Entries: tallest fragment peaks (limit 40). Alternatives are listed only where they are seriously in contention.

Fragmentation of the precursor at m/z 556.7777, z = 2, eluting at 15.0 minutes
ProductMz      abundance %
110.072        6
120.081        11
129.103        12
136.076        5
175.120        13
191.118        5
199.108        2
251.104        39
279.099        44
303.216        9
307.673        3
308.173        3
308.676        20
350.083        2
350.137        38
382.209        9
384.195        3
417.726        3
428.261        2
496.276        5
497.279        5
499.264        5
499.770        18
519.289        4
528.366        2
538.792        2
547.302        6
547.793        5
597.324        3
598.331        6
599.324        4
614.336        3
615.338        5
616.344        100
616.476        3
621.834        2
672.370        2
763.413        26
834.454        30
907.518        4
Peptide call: DYAFPSEKR
Match confidence: 99%
Next best: none in contention
Modifications: none
Calculated monoisotopic mass: 1111.5298 Da
Bonds covered: 7 of 8
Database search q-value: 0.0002
Protein: ATPase (C3Y92_17605, A0A4P6HRT3)
Location: 208-216
Precursor neutral mass: 1111.541 Da
Order taken from the database: S6-E7
Peak labels: 175.120 [y1+ +R]; 303.216 [y2+ +K]; 519.289 [y4+ +SE]; 616.344 [y5+ +P]; 308.676 [y5++]; 763.413 [y6+ +F]; 382.209 [y6++]; 834.454 [y7+ +A]; 417.726 [y7++]; 499.264 [y8++ +Y]; 279.099 [b2+ +DY]; 350.137 [b3+ +A]; 598.331 [y5-H2O+]; 599.324 [y5-NH3+]; 251.104 [a2+]; 120.081 [imm(F)]; 136.076 [imm(Y)]

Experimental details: Digestion: trypsin. Setup: Orbitrap Exploris 480, HCD.